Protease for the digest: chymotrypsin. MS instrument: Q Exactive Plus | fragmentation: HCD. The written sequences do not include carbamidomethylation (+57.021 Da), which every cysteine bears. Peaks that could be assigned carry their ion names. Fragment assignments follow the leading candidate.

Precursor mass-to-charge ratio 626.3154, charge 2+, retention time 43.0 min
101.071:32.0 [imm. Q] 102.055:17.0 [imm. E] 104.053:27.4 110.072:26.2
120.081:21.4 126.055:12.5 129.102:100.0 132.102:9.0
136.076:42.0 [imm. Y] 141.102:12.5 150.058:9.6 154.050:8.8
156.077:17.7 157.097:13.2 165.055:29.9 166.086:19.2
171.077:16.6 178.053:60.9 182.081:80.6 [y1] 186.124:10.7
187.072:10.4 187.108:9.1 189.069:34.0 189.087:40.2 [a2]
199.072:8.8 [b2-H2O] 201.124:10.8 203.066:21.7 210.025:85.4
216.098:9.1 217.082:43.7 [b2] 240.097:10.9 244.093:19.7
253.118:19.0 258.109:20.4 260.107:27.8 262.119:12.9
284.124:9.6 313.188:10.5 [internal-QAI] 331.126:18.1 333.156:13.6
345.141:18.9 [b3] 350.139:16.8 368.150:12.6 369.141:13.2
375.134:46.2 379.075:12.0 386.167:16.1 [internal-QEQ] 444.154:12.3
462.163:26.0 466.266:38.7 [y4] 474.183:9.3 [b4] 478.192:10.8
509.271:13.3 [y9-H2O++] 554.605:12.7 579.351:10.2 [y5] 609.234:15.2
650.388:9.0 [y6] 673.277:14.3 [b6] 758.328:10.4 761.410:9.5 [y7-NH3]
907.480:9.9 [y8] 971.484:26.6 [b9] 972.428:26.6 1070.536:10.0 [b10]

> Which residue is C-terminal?
Tyrosine, symbol Y.

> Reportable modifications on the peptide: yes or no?
No, none to report.

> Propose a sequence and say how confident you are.
SEQEQAIKGVY (0.99)

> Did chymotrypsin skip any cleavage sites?
The peptide contains none.

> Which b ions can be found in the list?
b2, b3, b4, b6, b9 and b10.

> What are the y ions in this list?
y1, y4, y5, y6 and y8.